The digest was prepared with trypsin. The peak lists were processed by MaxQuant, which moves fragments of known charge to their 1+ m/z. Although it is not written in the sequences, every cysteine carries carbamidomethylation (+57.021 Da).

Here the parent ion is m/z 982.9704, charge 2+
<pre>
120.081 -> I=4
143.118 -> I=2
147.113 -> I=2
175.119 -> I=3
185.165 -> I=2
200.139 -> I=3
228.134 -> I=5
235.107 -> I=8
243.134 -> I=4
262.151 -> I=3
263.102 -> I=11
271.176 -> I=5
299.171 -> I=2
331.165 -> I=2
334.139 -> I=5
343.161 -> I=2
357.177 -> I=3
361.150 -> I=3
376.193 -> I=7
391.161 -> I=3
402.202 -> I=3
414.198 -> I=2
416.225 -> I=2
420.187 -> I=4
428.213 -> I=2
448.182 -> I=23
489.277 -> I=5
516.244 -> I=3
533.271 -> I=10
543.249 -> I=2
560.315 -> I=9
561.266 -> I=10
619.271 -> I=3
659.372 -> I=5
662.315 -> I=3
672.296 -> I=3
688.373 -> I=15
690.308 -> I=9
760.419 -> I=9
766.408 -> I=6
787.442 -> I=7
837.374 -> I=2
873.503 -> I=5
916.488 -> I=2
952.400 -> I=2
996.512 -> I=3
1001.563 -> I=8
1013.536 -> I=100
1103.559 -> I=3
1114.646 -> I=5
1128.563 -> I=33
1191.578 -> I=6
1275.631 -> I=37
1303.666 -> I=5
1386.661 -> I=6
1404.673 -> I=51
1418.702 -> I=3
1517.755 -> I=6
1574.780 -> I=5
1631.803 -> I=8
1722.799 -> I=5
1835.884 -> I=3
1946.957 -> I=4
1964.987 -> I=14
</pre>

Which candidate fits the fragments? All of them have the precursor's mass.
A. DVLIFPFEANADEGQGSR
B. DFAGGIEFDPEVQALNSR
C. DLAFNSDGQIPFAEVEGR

B fits best. Matched b and y ions: 2 for A, 23 for B and 3 for C.

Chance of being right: 0.99
Annotated peaks:
1013.536: y9
1404.673: y12
1275.631: y11
1128.563: y10
448.182: b5
688.373: y6
263.102: b2
533.271: a6
561.266: b6
560.315: y5
690.308: b7
235.107: a2
1631.803: y15
376.193: y3
787.442: y7
1386.661: y12-H2O
1517.755: y13
334.139: b3
489.277: y4
228.134: VQ internal
1574.780: y14
420.187: a5
243.134: IE internal
120.081: immonium F
262.151: y2
175.119: y1
996.512: y9-NH3
357.177: EVQ internal
200.139: VQ-CO internal
391.161: b4
662.315: a7
672.296: b7-H2O
916.488: y8
299.171: VQA internal
952.400: b9
428.213: EVQA internal
837.374: b8